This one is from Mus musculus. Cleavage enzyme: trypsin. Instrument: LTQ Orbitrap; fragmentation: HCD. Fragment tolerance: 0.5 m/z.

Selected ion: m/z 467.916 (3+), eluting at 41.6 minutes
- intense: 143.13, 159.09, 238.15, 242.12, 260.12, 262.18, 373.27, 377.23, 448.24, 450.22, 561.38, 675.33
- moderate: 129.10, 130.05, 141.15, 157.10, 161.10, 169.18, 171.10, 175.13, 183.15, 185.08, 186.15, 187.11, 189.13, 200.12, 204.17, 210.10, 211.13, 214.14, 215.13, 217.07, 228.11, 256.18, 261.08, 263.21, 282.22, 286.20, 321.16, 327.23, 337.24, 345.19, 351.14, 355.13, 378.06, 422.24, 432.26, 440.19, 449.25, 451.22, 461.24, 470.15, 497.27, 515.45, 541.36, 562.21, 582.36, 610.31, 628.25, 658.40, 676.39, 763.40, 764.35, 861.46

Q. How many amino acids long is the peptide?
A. Number of residues: 14.

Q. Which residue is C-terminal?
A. R = arginine.

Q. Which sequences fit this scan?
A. TSAIPASVNLADSR (confidence 0.99)

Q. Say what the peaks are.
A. [(175.13, "y1"), (262.18, "y2"), (377.23, "y3"), (448.24, "y4"), (561.38, "y5"), (675.33, "y6"), (861.46, "y8"), (515.45, "y10²⁺"), (189.13, "b2"), (260.12, "b3"), (373.27, "b4"), (470.15, "b5"), (541.36, "b6"), (628.25, "b7"), (157.10, "y1-H2O"), (422.24, "y8-H2O²⁺"), (171.10, "b2-H2O"), (242.12, "b3-H2O"), (610.31, "b7-H2O"), (161.10, "a2"), (378.06, "y3 M+1"), (562.21, "y5 M+1"), (676.39, "y6 M+1")]